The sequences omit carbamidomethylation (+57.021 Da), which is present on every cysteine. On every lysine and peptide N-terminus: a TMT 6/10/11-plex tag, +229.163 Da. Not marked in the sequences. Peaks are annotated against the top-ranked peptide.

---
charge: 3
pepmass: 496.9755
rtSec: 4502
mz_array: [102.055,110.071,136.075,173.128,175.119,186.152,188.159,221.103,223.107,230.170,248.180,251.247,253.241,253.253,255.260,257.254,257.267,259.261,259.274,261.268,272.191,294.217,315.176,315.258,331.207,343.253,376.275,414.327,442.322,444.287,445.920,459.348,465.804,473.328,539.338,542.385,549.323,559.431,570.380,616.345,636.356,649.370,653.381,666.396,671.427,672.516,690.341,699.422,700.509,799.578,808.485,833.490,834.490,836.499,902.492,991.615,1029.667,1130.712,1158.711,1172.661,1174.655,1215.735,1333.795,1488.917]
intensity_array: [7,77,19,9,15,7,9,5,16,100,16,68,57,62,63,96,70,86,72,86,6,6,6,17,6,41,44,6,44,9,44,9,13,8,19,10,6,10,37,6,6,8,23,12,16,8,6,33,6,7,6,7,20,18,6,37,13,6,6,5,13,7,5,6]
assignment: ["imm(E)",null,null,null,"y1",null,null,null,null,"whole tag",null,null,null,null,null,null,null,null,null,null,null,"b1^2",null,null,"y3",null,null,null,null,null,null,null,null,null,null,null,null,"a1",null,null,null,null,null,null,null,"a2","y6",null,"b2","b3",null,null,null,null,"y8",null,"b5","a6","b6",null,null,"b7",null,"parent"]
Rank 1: KIVTEEGVR
Certainty: 90%
Lower-ranked matches: none
Mods: only the fixed ones; Elemental formula: C60[13C]8H119N15[15N]2O19; Bonds covered: 7 of 8; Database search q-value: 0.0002; Protein match: Solute carrier family 25 (Mitochondrial uncoupling protein), member 27 (MGAL_10B005673, A0A8B6FMP4); Position in protein: 172-180; Measured neutral mass: 1487.905 Da; Residues whose order the peaks leave open: T4-E5

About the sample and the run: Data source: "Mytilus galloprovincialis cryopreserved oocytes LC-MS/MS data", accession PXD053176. Biological source: Mytilus galloprovincialis. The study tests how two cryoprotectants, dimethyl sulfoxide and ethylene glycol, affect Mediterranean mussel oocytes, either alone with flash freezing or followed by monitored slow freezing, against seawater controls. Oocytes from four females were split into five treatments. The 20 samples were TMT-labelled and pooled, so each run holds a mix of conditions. Experimental condition: material: oocytes; multiplexed conditions: seawater control, DMSO 1.5 M, ethylene glycol 1.5 M, each cryoprotectant with flash freezing or monitored slow freezing; fraction: 5. Digestion was done with trypsin. MS instrument: LTQ Orbitrap Elite.